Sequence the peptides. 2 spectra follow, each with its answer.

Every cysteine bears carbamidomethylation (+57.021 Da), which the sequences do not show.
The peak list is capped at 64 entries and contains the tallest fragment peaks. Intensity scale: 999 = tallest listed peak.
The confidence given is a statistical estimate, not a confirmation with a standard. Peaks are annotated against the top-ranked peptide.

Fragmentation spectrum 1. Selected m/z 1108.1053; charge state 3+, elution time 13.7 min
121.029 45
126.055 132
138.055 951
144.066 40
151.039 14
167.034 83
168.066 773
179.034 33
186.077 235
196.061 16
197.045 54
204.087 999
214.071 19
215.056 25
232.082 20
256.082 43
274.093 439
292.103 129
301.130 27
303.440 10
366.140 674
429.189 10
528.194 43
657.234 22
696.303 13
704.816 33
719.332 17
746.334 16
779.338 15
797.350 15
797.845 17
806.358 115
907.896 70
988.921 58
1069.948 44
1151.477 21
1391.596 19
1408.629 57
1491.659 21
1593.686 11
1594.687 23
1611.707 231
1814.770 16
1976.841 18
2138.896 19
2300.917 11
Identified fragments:
719.33,y7
301.13,b2 +YH
429.19,b3 +Q
138.06,oxonium HexNAc fragment
144.07,oxonium HexNAc fragment
168.07,oxonium HexNAc-2H2O
186.08,oxonium HexNAc-H2O
204.09,oxonium HexNAc
274.09,oxonium NeuAc-H2O
292.10,oxonium NeuAc
366.14,oxonium HexHexNAc
528.19,oxonium Hex2HexNAc
657.23,oxonium HexHexNAcNeuAc
704.82,Y0++
806.36,Y1++
907.90,Y2++
988.92,Y3++
1069.95,Y4++
1408.63,Y0
1611.71,Y1
1814.77,Y2
1976.84,Y3
2138.90,Y4
2300.92,Y5
Sequence: YHQN[+1913.6770]FSAGNNEK
ID confidence: good

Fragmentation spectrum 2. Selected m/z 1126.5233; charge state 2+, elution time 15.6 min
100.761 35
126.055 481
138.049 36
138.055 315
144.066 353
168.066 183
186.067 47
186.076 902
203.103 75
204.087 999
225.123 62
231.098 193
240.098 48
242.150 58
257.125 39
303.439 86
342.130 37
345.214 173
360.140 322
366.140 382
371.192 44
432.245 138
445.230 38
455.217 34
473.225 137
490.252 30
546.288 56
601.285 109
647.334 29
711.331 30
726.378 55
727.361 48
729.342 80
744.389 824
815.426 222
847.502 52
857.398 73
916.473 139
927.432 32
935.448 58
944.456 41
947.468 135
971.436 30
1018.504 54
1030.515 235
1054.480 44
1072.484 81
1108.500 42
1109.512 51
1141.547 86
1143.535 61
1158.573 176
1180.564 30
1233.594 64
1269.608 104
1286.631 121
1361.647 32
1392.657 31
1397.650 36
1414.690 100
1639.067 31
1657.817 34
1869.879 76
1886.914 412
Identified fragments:
345.21,y3 +PTK
432.25,y4 +S
546.29,y5 +N
647.33,y6 +T
744.39,y7 +P
815.43,y8 +A
916.47,y9 +T
1030.52,y10 +N
1158.57,y11 +Q
1286.63,y12 +Q
1414.69,y13 +Q
231.10,b2 +TE
360.14,b3 +E
473.23,b4 +L
601.29,b5 +Q
729.34,b6 +Q
857.40,b7 +Q
971.44,b8 +N
1072.48,b9 +T
1143.54,b10 +A
726.38,y7-H2O
727.36,y7-NH3
1141.55,y11-NH3
1269.61,y12-NH3
342.13,b3-H2O
455.22,b4-H2O
711.33,b6-H2O
1054.48,b9-H2O
203.10,a2
445.23,a4
138.06,oxonium HexNAc fragment
144.07,oxonium HexNAc fragment
168.07,oxonium HexNAc-2H2O
186.08,oxonium HexNAc-H2O
204.09,oxonium HexNAc
366.14,oxonium HexHexNAc
1886.91,Y0
242.15,internal-LQ
257.13,internal-QQ
371.19,internal-ELQ
Sequence: TEELQQQNTAPTNSPTK with O-linked sugar of composition HexNAc1Hex1 (+365.132 Da) (unlocalised)
ID confidence: good

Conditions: Cleaved with trypsin. For these measurements the instrument was Q Exactive HF-X.